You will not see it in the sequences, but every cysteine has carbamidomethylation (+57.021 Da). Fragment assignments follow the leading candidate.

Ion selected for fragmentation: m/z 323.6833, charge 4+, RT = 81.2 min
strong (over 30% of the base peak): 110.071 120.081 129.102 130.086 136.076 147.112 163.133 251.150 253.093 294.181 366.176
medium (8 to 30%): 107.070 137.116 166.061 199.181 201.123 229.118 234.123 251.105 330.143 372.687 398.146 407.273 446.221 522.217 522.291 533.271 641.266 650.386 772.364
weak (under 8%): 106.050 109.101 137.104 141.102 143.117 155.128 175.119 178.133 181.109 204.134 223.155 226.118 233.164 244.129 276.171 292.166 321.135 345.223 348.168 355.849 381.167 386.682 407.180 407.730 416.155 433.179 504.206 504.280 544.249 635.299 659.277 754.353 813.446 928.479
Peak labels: 147.112 -> y1 | 294.181 -> y2 | 204.134 -> y3^2 | 522.291 -> y4 | 650.386 -> y5 | 813.446 -> y6 | 928.479 -> y7 | 533.271 -> y8^2 | 355.849 -> y8^3 | 129.102 -> y1-H2O | 130.086 -> y1-NH3 | 276.171 -> y2-H2O | 504.280 -> y4-H2O | 199.181 -> a2 | 366.176 -> int(IHD) | 416.155 -> int(HDY) | 522.217 -> int(DYKD) | 544.249 -> int(HDYK) | 110.071 -> immonium H | 120.081 -> immonium F | 136.076 -> immonium Y
Top hit: IIHDYKDIFK
Confidence: very strong
Lower-ranked matches: n/a
Modifications: none
Theoretical neutral mass: 1290.6972 Da
Precursor error: +5.3 ppm
Explained intensity: 53%
Protein: CREB-binding protein (CREBBP, Q92793)
Protein's organism: Homo sapiens
Precursor neutral mass: 1290.704 Da
Residues whose order the peaks leave open: none

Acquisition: The sample was taken from Homo sapiens. Proteolysis: trypsin. Frag. method: HCD.